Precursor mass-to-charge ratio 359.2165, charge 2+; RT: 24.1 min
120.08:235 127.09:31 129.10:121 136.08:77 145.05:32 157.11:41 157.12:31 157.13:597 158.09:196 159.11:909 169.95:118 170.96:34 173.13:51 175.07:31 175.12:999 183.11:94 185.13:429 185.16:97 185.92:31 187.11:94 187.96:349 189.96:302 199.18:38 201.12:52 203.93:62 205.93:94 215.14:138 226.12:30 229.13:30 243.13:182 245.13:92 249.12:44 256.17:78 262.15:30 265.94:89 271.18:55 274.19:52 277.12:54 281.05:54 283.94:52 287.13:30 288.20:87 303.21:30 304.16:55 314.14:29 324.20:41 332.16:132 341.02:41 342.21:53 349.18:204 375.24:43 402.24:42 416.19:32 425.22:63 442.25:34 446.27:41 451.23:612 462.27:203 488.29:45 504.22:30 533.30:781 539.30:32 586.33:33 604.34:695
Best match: IAALSSR (prob. 99%)
Modified residues: none | Chemical formula: C30H56N10O10 | Intensity explained: 50% | Bond coverage: 6 of 6 | Source protein: glycogenin glucosyltransferase (PTSG_12102, F2U7B4) | Species: Salpingoeca rosetta
Annotation:
120.08 235 unassigned
127.09 31 unassigned
129.10 121 unassigned
136.08 77 unassigned
145.05 32 unassigned
157.11 41 y1-H2O
157.12 31 unassigned
157.13 597 a2
158.09 196 y1-NH3
159.11 909 unassigned
169.95 118 unassigned
170.96 34 unassigned
173.13 51 LS-CO internal
175.07 31 SS internal
175.12 999 y1
183.11 94 LS-H2O internal
185.13 429 b2
185.16 97 unassigned
185.92 31 unassigned
187.11 94 unassigned
187.96 349 unassigned
189.96 302 unassigned
199.18 38 unassigned
201.12 52 LS internal
203.93 62 unassigned
205.93 94 unassigned
215.14 138 unassigned
226.12 30 unassigned
229.13 30 unassigned
243.13 182 unassigned
245.13 92 y2-NH3
249.12 44 unassigned
256.17 78 b3
262.15 30 y2
265.94 89 unassigned
271.18 55 unassigned
274.19 52 unassigned
277.12 54 unassigned
281.05 54 unassigned
283.94 52 unassigned
287.13 30 unassigned
288.20 87 unassigned
303.21 30 unassigned
304.16 55 unassigned
314.14 29 unassigned
324.20 41 unassigned
332.16 132 y3-NH3
341.02 41 unassigned
342.21 53 unassigned
349.18 204 y3
375.24 43 unassigned
402.24 42 unassigned
416.19 32 unassigned
425.22 63 unassigned
442.25 34 unassigned
446.27 41 unassigned
451.23 612 unassigned
462.27 203 y4
488.29 45 unassigned
504.22 30 unassigned
533.30 781 y5
539.30 32 unassigned
586.33 33 y6-H2O
604.34 695 y6

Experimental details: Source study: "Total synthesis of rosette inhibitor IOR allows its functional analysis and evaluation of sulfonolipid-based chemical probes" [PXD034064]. The peptides result from digestion with trypsin.